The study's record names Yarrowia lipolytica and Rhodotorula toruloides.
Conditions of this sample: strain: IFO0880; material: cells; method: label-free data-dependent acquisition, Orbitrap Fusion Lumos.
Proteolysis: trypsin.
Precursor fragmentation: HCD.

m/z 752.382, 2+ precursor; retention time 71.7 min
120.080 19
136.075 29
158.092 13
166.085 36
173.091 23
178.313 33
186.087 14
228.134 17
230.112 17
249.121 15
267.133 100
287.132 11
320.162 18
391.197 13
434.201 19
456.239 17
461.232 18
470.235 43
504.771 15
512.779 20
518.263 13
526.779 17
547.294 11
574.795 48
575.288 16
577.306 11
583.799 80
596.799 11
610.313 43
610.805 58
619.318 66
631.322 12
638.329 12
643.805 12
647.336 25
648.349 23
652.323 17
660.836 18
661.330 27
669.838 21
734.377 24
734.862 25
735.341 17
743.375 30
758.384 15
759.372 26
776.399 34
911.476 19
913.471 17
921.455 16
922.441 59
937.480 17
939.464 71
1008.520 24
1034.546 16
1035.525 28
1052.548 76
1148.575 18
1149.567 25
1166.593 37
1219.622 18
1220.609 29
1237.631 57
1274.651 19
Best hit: QTPHLAQYLNATF [almost certain]
Chemical formula: C69H102N18O20
Matched intensity: 83%
Bond coverage: 9 of 12
Precursor neutral mass: 1502.749 Da
Specificity: one end was not made by the enzyme
Order not shown by the fragments: Q1-T2, P3-L5
Assigned peaks:
- 267.133: y2+
- 583.799: b10++
- 1052.548: b9+
- 939.464: b8+
- 619.318: b11++
- 922.441: b8-NH3+
- 610.805: b11-NH3++
- 1237.631: b11+
- 574.795: b10-H2O++
- 610.313: b11-H2O++
- 470.235: b8++
- 1166.593: b10+
- 166.085: y1+
- 776.399: b7+
- 743.375: p-H2O++
- 1220.609: b11-NH3+
- 136.075: imm(Y)
- 1035.525: b9-NH3+
- 661.330: b12-NH3++
- 759.372: b7-NH3+
- 1149.567: b10-NH3+
- 173.091: internal-AT
- 648.349: b6+
- 669.838: b12++
- 120.080: imm(F)
- 434.201: y4-H2O+
- 1274.651: y11+
- 1148.575: b10-H2O+
- 461.232: b8-H2O++
- 660.836: b12-H2O++
- 1219.622: b11-H2O+
- 320.162: y3-H2O+
- 526.779: b9++
- 230.112: b2+
- 228.134: internal-LN
- 575.288: b10-NH3++
- 921.455: b8-H2O+
- 1034.546: b9-H2O+
- 249.121: y2-H2O+
- 758.384: b7-H2O+
- 186.087: internal-NA
- 158.092: internal-NA-CO
- 391.197: internal-YLN
- 518.263: b9-NH3++
- 631.322: b6-NH3+
- 547.294: internal-PHLAQ
- 287.132: internal-NAT
- 577.306: b5+